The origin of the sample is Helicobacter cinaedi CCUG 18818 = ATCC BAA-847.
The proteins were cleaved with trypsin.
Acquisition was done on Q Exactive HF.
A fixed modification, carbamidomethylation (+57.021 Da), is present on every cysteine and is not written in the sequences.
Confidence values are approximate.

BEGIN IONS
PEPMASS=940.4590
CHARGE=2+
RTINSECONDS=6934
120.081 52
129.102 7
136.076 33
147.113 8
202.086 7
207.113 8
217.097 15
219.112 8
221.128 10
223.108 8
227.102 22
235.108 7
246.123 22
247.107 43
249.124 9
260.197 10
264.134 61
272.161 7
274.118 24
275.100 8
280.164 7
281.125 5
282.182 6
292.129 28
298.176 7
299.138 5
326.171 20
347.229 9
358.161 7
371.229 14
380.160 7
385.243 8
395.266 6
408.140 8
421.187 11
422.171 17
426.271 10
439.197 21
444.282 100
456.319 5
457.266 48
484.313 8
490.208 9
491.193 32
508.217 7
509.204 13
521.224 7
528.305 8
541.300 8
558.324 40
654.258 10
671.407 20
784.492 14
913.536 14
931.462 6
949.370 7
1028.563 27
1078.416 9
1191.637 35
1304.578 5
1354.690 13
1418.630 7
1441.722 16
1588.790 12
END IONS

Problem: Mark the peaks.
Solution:
120.08: immonium F
129.10: y(1)-H2O
136.08: immonium Y
147.11: y(1)
207.11: internal-FS-CO
217.10: internal-FS-H2O
235.11: internal-FS
260.20: y(2)
264.13: a(2)
274.12: b(2)-H2O
275.10: b(2)-NH3
280.16: internal-PSL-H2O
292.13: b(2)
298.18: internal-PSL
347.23: y(3)
358.16: internal-DEL
408.14: internal-YDE
421.19: b(3)-H2O
422.17: b(3)-NH3
426.27: y(4)-H2O
439.20: b(3)
444.28: y(4)
508.22: b(4)-H2O
509.20: b(4)-NH3
521.22: internal-YDEL
541.30: y(5)-NH3
558.32: y(5)
671.41: y(6)
784.49: y(7)
913.54: y(8)
931.46: parent-H2O^2
949.37: b(7)-H2O
1028.56: y(9)
1078.42: b(8)-H2O
1304.58: b(10)-H2O
1354.69: y(11)
1418.63: b(11)-H2O
1441.72: y(12)
1588.79: y(13)

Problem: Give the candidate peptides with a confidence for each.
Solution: {"QYFSYYDELLNPSLK": 0.99}

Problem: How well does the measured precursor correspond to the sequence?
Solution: -0.3 ppm, based on a calculated m/z of 940.4593.

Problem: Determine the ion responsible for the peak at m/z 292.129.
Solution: Peak m/z 292.129 -> b(2): the first 2 residues (QY), charge 1+.

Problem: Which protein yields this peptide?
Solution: Plasminogen binding protein (HCBAA847_1973, A0AAI8QGZ8), residues 227 to 241.